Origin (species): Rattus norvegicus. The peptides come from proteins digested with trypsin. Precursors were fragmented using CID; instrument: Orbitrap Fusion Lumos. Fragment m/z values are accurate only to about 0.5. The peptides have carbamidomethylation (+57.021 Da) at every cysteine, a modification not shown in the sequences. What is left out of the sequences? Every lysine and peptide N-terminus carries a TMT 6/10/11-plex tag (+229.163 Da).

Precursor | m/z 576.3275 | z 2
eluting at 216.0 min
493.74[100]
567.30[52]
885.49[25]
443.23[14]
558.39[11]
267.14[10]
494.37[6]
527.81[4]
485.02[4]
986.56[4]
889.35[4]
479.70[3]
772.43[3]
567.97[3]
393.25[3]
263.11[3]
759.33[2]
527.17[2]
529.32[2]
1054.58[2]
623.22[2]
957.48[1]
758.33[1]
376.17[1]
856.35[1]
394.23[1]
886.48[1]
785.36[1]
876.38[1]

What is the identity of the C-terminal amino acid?
Phenylalanine, symbol F.

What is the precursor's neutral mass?
1150.640 Da, where the mass equals 2 times (m/z − 1.00728).

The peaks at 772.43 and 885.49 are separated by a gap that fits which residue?
The step is 113.06; leucine or isoleucine (L/I) has residue mass 113.08 and matches it.

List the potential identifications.
SLVNELTF 0.98

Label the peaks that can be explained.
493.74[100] [unknown]
567.30[52] [prec-H2O(2+)]
885.49[25] [b6]
443.23[14] [unknown]
558.39[11] [unknown]
267.14[10] [y2]
494.37[6] [unknown]
527.81[4] [unknown]
485.02[4] [unknown]
986.56[4] [b7]
889.35[4] [unknown]
479.70[3] [unknown]
772.43[3] [b5]
567.97[3] [unknown]
393.25[3] [unknown]
263.11[3] [unknown]
759.33[2] [unknown]
527.17[2] [unknown]
529.32[2] [b3]
1054.58[2] [unknown]
623.22[2] [unknown]
957.48[1] [unknown]
758.33[1] [unknown]
376.17[1] [unknown]
856.35[1] [unknown]
394.23[1] [unknown]
886.48[1] [b6 iso1]
785.36[1] [unknown]
876.38[1] [unknown]

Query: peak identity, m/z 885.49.
Identity of m/z 885.49: b6 - the first 6 residues (SLVNEL), charge 1+.